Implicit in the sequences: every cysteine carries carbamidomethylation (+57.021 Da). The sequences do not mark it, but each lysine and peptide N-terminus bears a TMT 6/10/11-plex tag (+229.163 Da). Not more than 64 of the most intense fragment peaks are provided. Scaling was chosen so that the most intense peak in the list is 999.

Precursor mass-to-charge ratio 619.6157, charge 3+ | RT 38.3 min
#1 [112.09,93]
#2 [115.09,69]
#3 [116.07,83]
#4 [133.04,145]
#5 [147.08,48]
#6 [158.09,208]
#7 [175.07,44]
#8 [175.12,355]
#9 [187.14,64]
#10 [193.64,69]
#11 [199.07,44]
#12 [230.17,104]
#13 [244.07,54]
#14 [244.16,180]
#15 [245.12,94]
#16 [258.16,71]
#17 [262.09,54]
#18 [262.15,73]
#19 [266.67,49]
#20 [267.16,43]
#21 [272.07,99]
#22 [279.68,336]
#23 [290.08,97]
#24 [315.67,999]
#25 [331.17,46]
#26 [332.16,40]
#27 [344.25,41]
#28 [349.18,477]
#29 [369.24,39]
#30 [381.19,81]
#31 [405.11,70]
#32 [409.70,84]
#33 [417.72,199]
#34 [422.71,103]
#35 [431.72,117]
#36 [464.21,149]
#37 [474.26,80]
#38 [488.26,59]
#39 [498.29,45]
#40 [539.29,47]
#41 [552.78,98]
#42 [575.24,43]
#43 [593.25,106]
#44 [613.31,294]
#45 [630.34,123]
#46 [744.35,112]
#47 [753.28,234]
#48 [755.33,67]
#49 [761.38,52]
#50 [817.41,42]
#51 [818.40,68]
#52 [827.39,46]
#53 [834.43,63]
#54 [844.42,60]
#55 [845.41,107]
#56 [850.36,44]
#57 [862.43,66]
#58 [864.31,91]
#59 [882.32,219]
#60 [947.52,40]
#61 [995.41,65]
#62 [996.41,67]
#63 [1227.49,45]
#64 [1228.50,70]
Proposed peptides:
  REDMTIECEDSSR	near certain
Formula: C69[13C]4H122N21[15N]O30S2 | Mass error: +0.5 ppm | Matched intensity: 76% | Species: Drosophila melanogaster | Precursor neutral mass: 1855.825 Da | Stretches of unproven order: none
Marked peaks: y1 = 175.12, y2 = 262.15, y3 = 349.18, y4 = 464.21, y5 = 593.25, y6 = 753.28, y7 = 882.32, y8 = 995.41, y10 = 1227.49, b1^2 = 193.64, b2^2 = 258.16, b3 = 630.34, b3^2 = 315.67, b4 = 761.38, b4^2 = 381.19, b5 = 862.43, b5^2 = 431.72, b6^2 = 488.26, b7^2 = 552.78, y1-NH3 = 158.09, y2-NH3 = 245.12, y3-H2O = 331.17, y3-NH3 = 332.16, y5-H2O = 575.24, y7-H2O = 864.31, b2-NH3 = 498.29, b3-NH3 = 613.31, b4-NH3 = 744.35, b5-H2O = 844.42, b5-NH3 = 845.41, b5-H2O^2 = 422.71, a5 = 834.43, int SS-CO = 147.08, int SS = 175.07, int EC-CO = 262.09, int EC-H2O = 272.07, int EC = 290.08, int CED = 405.11, Imm-R-NH3 = 112.09, Imm-C(cam) = 133.04, intact tag = 230.17, y8 iso1 = 996.41

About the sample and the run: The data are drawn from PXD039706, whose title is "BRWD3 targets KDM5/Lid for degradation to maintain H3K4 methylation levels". Species of origin: Drosophila melanogaster. Recorded for this sample: material: embryos; time: 18-24 h after egg laying; extract: anti-HA immunoprecipitation; mixed conditions: BRWD3-HA IP and Oregon-R control IP, 3 replicates each. enzyme=trypsin. MS instrument: Orbitrap Fusion | fragmentation: HCD.